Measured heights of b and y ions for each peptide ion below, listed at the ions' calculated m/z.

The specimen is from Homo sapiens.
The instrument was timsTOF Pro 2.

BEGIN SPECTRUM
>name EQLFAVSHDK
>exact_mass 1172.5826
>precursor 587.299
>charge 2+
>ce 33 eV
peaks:
258.108;63(b2+) 262.140;48(y2+) 371.193;41(b3+) 399.199;20(y3+) 486.231;100(y4+) 585.299;43(y5+)
656.336;57(y6+) 803.405;59(y7+) 916.489;41(y8+)
END SPECTRUM

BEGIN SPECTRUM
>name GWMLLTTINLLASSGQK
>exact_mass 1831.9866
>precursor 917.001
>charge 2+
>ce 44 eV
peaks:
244.108;53(b2+) 375.149;84(b3+) 488.233;20(b4+) 577.294;100(y6+) 690.378;17(y7+) 916.496;33(b8+)
917.505;31(y9+) 1327.744;14(b12+) 1345.769;16(y13+)
END SPECTRUM

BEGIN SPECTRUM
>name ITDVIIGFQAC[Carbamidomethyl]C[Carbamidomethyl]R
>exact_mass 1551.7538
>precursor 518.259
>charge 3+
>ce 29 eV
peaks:
330.166;70(b3+) 335.150;40(y2+) 429.234;66(b4+) 495.180;100(y3+) 566.217;74(y4+) 694.276;14(y5+)
712.424;44(b7+) 898.366;66(y7+) 1011.450;13(y8+)
END SPECTRUM

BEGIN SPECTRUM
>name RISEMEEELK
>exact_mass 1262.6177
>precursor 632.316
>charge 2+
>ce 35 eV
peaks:
260.197;52(y2+) 357.224;25(b3+) 486.267;80(b4+) 518.282;65(y4+) 617.308;45(b5+) 647.325;44(y5+)
746.350;53(b6+) 778.365;36(y6+) 875.393;23(b7+) 994.440;36(y8+) 1004.435;100(b8+) 1107.524;30(y9+)
1117.519;11(b9+)
END SPECTRUM

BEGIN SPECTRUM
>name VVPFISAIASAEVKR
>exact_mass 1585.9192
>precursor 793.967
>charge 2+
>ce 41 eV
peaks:
199.144;75(b2+) 296.197;61(b3+) 303.214;37(y2+) 402.282;16(y3+) 443.265;16(b4+) 531.325;43(y4+)
556.349;51(b5+) 602.362;97(y5+) 643.381;67(b6+) 689.394;58(y6+) 714.419;87(b7+) 760.431;98(y7+)
873.515;91(y8+) 944.552;100(y9+) 1031.584;82(y10+) 1144.668;46(y11+) 1291.737;63(y12+) 1388.790;54(y13+)
END SPECTRUM

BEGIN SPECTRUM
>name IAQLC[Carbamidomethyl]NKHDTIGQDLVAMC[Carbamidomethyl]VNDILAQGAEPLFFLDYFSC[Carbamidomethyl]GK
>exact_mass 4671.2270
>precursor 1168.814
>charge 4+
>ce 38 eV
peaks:
364.165;23(y3+) 451.197;100(y4+) 598.265;33(y5+) 642.292;43(y10++) 747.360;34(y12++) 761.329;54(y6+)
797.886;17(b14++) 811.882;41(y13++) 847.400;20(y14++) 875.911;39(y15++) 876.356;43(y7+) 903.962;49(b16++)
939.481;41(b17++) 975.459;8(y17++) 989.440;80(y8+) 1005.001;36(b18++) 1032.001;20(y18++) 1134.550;28(b20++)
1136.508;29(y9+) 1249.085;58(b22++) 1283.577;20(y10+) 1305.627;10(b23++) 1362.169;20(b24++) 1397.688;9(b25++)
1398.147;36(y24++) 1461.717;33(b26++) 1493.713;55(y12+) 1590.268;31(b29++) 1622.756;37(y13+) 1693.793;16(y14+)
1695.336;19(b31++)
END SPECTRUM

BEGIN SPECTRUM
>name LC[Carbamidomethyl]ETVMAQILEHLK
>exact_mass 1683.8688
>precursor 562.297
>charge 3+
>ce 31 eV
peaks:
260.197;100(y2+) 274.122;66(b2+) 376.737;14(y6++) 397.256;27(y3+) 403.165;32(b3+) 504.212;38(b4+)
526.298;50(y4+) 603.281;77(b5+) 639.382;64(y5+) 734.321;14(b6+) 752.466;81(y6+) 805.358;88(b7+)
880.525;32(y7+) 951.562;30(y8+) 1082.603;64(y9+) 1181.671;36(y10+) 1282.719;15(y11+)
END SPECTRUM

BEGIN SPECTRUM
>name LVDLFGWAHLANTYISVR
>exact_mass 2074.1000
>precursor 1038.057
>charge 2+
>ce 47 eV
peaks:
328.187;57(b3+) 441.271;82(b4+) 474.303;43(y4+) 738.414;15(y6+) 831.440;65(b7+) 852.457;22(y7+)
902.477;34(b8+) 923.495;34(y8+) 1036.579;37(y9+) 1039.536;74(b9+) 1152.620;18(b10+) 1173.637;16(y10+)
1223.657;35(b11+) 1244.675;100(y11+) 1430.754;37(y12+) 1438.748;38(b13+) 1487.775;31(y13+) 1634.844;43(y14+)
END SPECTRUM

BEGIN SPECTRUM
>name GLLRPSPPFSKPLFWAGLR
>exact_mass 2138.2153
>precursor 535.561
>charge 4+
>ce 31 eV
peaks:
345.224;14(y3+) 361.221;38(b7++) 375.208;46(y6++) 416.262;86(y4+) 537.351;31(b5+) 590.846;69(b11++)
602.341;43(y5+) 624.383;46(b6+) 749.409;100(y6+) 862.488;96(b15++) 959.546;16(y8+) 1174.673;50(y10+)
END SPECTRUM

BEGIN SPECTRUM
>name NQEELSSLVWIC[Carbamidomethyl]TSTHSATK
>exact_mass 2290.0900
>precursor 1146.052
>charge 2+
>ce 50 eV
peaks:
372.151;100(b3+) 406.230;30(y4+) 501.194;14(b4+) 543.289;67(y5+) 614.278;50(b5+) 701.310;59(b6+)
788.342;29(b7+) 832.416;37(y8+) 901.426;41(b8+) 992.447;94(y9+) 1000.495;79(b9+) 1105.531;30(y10+)
1291.610;36(y11+) 1390.678;60(y12+) 1590.794;23(y14+)
END SPECTRUM

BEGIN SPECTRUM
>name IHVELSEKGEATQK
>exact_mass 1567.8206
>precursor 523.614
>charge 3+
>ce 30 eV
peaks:
240.134;37(b4++) 350.219;60(b3+) 376.219;78(y3+) 447.256;82(y4+) 479.261;46(b4+) 489.249;43(y9++)
545.791;69(y10++) 561.793;49(b10++) 576.299;100(y5+) 592.345;52(b5+) 610.312;58(y11++) 633.320;78(y6+)
659.846;40(y12++) 761.415;31(y7+) 977.490;48(y9+)
END SPECTRUM

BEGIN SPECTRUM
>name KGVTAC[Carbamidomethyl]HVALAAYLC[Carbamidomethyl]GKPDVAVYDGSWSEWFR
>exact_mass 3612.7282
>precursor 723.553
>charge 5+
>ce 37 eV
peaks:
309.157;18(b6++) 322.187;8(y2+) 377.687;10(b7++) 457.277;9(b5+) 462.740;100(b9++) 508.267;42(y3+)
519.282;57(b10++) 554.800;17(b11++) 590.319;30(b12++) 637.309;48(y4+) 671.850;19(b13++) 724.341;37(y5+)
910.421;22(y6+) 997.453;19(y7+) 1092.059;36(b21++) 1108.593;22(b11+) 1169.501;31(y9+) 1332.564;25(y10+)
1445.704;9(b27++) 1615.808;31(b15+)
END SPECTRUM

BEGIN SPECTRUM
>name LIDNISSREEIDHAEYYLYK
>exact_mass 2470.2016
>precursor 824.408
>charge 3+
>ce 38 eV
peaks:
227.175;61(b2+) 310.176;20(y2+) 342.202;18(b3+) 423.260;45(y3+) 456.245;43(b4+) 543.766;36(y8++)
569.329;55(b5+) 586.324;30(y4+) 601.280;45(y9++) 657.822;66(y10++) 693.349;67(b12++) 722.343;100(y11++)
749.387;17(y5+) 761.878;35(b13++) 797.397;38(b14++) 878.429;76(y6+) 899.495;57(b8+) 943.450;46(b16++)
949.467;21(y7+) 951.947;70(y15++) 1008.489;35(y16++) 1024.982;19(b17++) 1028.537;37(b9+) 1065.510;9(y17++)
1081.524;41(b18++) 1086.526;28(y8+) 1123.024;55(y18++) 1157.580;33(b10+) 1163.055;18(b19++) 1179.566;51(y19++)
1201.552;19(y9+) 1270.664;12(b11+) 1385.691;23(b12+) 1522.750;48(b13+) 1572.722;43(y12+)
END SPECTRUM